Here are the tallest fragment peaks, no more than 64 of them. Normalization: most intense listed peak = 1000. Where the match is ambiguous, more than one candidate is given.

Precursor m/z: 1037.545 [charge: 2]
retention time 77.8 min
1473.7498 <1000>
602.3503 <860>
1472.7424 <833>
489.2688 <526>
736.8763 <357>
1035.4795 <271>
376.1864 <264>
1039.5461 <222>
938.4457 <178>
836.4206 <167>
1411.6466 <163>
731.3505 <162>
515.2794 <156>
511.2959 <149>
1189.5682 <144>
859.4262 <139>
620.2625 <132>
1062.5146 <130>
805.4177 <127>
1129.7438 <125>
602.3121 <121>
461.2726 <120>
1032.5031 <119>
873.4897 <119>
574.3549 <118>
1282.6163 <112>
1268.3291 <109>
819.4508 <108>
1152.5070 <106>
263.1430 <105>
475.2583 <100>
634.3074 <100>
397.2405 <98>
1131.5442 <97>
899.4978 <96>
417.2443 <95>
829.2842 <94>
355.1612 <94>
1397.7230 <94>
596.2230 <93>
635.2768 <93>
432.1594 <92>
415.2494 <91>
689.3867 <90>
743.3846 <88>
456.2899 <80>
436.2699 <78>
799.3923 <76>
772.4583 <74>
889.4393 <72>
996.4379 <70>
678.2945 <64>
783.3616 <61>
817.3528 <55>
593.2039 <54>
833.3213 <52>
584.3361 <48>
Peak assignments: y3 +LER (417.2443) | y6 +QLM(+15.99) (805.4177) | y8 +QE (1062.5146) | y12 (1472.7424) | y12^2 (736.8763) | b3 +LFD (376.1864) | b4 +L (489.2688) | b5 +L (602.3503) | b8 +PEA (899.4978) | b12 (1397.7230) | b5-H2O (584.3361) | a4 (461.2726) | a5 (574.3549) | y12 iso1 (1473.7498)
Shortlist:
- LFDLLPEAIQEQLM(+15.99)LER: 99%
Mods: oxidation on M14; Formula: C93H152N22O29S; Share of listed intensity explained: 49%; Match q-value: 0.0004; Protein: Pyrophosphate--fructose 6-phosphate 1-phosphotransferase subunit beta 1 (PFP-BETA1, Q8W4M5); Taxon: Arabidopsis thaliana

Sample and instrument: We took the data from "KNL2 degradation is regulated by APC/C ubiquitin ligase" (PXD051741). The sample was taken from Arabidopsis thaliana. Recorded for this sample: extract: IgG bead affinity purification, in-gel tryptic digest. Protease used: trypsin. Spectra were acquired on maXis.